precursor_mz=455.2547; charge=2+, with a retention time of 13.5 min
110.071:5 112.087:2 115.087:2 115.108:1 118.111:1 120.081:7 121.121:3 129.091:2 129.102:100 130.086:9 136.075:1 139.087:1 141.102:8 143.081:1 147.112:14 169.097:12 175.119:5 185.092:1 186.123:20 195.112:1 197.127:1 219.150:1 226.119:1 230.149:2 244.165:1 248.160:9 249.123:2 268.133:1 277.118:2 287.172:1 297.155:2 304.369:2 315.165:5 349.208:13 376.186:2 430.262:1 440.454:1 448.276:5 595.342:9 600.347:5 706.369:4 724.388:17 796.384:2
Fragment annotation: y1 +K (147.112) | y2 +T (248.160) | y3 +T (349.208) | y4 +V (448.276) | y5 +F (595.342) | y6 +E (724.388) | b2 +GK (186.123) | b3 +E (315.165) | y1-H2O (129.102) | y1-NH3 (130.086) | y2-H2O (230.149) | y4-H2O (430.262) | y6-H2O (706.369) | b2-NH3 (169.097) | b3-H2O (297.155) | a3 (287.172) | int(EF-CO) (249.123) | int(EF) (277.118) | int(EFV) (376.186) | Imm-F (120.081)
Putative peptide: GKEFVTTK (prob. 99%)
Calculated monoisotopic mass: 908.4967 Da | Mass error: -2.1 ppm | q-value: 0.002

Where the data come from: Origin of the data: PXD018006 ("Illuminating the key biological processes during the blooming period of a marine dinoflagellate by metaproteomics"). Derived from Prorocentrum donghaiense. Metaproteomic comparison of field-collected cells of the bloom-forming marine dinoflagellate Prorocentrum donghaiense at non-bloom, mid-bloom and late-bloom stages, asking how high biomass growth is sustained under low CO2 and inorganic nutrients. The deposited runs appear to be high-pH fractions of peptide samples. Sample conditions: material: cells (field phytoplankton); setting: coastal sea, dinoflagellate bloom area; extract: tryptic peptides, high-pH reversed-phase fraction. Digestion protease: trypsin. Spectra from Q Exactive HF, fragmentation method HCD.